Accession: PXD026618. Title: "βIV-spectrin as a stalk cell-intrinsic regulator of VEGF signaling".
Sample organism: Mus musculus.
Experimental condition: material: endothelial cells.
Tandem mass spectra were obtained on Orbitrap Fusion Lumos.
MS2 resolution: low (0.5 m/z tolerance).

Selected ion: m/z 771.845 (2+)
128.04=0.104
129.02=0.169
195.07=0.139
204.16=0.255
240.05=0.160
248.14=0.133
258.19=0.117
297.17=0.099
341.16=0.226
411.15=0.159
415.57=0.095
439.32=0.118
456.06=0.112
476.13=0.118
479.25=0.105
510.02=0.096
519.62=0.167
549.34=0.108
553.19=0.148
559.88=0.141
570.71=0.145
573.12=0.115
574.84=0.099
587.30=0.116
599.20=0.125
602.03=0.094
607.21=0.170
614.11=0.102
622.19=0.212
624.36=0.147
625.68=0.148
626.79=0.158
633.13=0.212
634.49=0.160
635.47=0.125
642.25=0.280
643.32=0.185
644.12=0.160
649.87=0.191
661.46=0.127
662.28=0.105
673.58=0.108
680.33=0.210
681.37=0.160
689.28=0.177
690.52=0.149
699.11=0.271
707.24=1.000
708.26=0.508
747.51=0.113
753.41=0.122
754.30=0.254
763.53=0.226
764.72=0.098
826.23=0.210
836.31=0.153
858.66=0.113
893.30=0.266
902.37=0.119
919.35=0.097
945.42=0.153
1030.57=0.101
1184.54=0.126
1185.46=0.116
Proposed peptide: EPS(ph)QKGETGGPFTK (0.80); else EPSQKGET(ph)GGPFTK (0.15)
The site of the modification is ambiguous.
Precursor neutral mass: 1541.675 Da
Peaks accounted for for the first candidate: {"y1-18": 129.02, "y2": 248.14, "y5": 549.34, "a5": 622.19, "b5-17": 633.13, "b6-18 or y7-18": 689.28, "y7 or b6": 707.24, "y8 or b7": 836.31, "y9": 893.30, "b8-18": 919.35}